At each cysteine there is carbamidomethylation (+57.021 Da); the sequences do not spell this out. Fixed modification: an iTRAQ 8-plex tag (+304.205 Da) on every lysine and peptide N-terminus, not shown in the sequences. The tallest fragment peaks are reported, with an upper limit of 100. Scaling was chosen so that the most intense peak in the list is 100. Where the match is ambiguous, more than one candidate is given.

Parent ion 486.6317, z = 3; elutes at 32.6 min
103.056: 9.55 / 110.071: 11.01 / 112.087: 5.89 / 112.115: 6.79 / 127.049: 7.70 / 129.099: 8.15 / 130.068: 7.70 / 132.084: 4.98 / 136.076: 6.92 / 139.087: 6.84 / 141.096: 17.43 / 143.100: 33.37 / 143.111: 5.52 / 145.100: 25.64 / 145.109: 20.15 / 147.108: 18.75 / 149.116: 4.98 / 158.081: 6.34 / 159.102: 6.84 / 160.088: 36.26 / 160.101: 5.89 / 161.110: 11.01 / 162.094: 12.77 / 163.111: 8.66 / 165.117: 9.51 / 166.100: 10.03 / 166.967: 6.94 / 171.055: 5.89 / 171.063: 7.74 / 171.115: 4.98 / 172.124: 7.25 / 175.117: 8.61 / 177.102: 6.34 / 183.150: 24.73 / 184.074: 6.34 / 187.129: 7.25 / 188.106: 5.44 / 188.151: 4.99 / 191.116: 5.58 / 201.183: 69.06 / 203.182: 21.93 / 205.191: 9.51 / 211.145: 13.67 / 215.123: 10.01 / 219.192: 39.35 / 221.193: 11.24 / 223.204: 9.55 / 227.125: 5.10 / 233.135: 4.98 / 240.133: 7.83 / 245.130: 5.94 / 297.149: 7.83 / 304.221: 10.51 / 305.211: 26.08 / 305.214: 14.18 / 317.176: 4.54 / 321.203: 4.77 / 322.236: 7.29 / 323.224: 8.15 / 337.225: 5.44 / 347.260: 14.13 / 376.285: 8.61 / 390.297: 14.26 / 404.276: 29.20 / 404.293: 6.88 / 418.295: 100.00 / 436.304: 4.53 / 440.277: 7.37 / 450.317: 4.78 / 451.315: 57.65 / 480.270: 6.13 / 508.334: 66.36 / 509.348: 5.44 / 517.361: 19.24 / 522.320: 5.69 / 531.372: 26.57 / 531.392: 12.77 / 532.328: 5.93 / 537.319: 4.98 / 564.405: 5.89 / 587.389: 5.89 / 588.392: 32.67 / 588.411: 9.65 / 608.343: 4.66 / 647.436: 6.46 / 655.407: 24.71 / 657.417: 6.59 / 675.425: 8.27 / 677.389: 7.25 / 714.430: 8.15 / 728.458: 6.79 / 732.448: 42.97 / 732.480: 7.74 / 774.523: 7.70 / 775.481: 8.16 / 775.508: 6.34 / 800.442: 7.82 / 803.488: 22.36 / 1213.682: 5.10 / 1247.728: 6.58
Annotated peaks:
* 451.32 = y1
* 508.33 = y2
* 655.41 = y3
* 418.30 = b1
* 531.37 = b2
* 588.41 = b3
* 675.43 = b4
* 732.45 = b5
* 803.49 = b6
* 657.42 = b4-H2O
* 714.43 = b5-H2O
* 390.30 = a1
* 647.44 = a4
* 305.21 = tag ion
Assignment: ILGSGAFGK
ID confidence: confident
Modified residues: only the fixed ones
Molecular formula: C53[13C]14H112N16[15N]2O17
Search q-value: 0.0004
Species: Mus musculus

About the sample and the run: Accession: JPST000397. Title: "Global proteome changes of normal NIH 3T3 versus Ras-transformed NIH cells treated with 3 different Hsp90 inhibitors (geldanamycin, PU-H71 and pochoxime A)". The sample material stems from Mus musculus. Sample conditions: material: cultured fibroblast cells; time: 24 h treatment; medium: DMEM with 10% fetal bovine serum; mixed in run: normal NIH-3T3 and Ras-transformed NIH-3T3 cells treated with vehicle (DMSO), geldanamycin, PU-H71 or pochoxime A. The protein sample was treated with trypsin for digestion. The instrument used was TripleTOF 5600.